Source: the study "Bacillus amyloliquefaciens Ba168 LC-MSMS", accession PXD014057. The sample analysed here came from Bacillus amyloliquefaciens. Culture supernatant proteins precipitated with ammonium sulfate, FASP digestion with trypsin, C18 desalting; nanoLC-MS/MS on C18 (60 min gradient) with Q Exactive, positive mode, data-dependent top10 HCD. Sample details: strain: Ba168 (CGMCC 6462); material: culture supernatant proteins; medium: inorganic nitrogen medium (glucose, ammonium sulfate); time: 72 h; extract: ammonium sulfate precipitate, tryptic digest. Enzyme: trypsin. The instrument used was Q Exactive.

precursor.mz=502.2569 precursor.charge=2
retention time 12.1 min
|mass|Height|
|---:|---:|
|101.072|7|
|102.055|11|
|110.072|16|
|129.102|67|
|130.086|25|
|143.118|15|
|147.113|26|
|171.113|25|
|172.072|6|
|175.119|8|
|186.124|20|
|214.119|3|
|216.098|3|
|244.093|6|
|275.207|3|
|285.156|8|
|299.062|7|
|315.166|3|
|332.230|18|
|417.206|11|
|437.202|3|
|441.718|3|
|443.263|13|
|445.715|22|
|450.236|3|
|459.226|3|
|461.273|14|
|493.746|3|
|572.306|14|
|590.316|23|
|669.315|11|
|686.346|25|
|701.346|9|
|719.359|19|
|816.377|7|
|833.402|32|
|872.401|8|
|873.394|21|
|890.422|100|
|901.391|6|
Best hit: LGNEEEGKK
Match probability: 99%
PTMs: none | Mass error: +1.1 ppm | Intensity explained: 84% | Bond coverage: 8 of 8 | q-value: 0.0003 | Protein: Tetratricopeptide repeat protein (PV946_01255, A0AAP3YBV7) | Residues: 285-293 | Neutral mass: 1002.499 Da | Order not shown by the fragments: none
Identified fragments: y1 at 147.113 | y2 at 275.207 | y3 at 332.230 | y4 at 461.273 | y5 at 590.316 | y6 at 719.359 | y7 at 833.402 | y7^2 at 417.206 | y8 at 890.422 | y8^2 at 445.715 | b2 at 171.113 | b3 at 285.156 | y1-H2O at 129.102 | y1-NH3 at 130.086 | y4-H2O at 443.263 | y5-H2O at 572.306 | y6-H2O at 701.346 | y7-NH3 at 816.377 | y8-NH3 at 873.394 | y8-NH3^2 at 437.202 | a2 at 143.118 | precursor-NH3^2 at 493.746 | internal GN at 172.072 | internal GK at 186.124 | internal NE-CO at 216.098 | internal NE at 244.093 | internal EGK at 315.166 | imm(E) at 102.055